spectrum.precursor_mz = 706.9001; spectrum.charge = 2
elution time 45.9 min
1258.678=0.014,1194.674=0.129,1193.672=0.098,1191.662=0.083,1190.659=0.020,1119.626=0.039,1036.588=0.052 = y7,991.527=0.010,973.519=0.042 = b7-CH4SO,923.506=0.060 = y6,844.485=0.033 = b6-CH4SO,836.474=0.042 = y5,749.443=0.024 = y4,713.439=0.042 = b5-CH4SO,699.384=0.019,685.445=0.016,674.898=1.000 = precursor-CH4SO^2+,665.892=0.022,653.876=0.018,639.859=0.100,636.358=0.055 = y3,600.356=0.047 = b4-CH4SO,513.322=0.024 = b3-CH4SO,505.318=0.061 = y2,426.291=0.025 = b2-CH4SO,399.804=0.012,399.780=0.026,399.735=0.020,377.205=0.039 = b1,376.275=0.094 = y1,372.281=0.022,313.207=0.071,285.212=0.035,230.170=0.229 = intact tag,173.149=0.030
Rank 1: [TMT6plex]-M[Oxidation]LSSIMEK[TMT6plex] - very high, 99%
Formula: C55[13C]8H111N11[15N]2O18S2
Monoisotopic mass: 1411.7821 Da
Matched intensity: 70%
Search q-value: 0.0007
Residues whose order the peaks leave open: none

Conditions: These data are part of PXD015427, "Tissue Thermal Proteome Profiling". Sampled organism(s): Rattus norvegicus. The digesting enzyme was trypsin. Instrument = Q Exactive; fragmentation = HCD.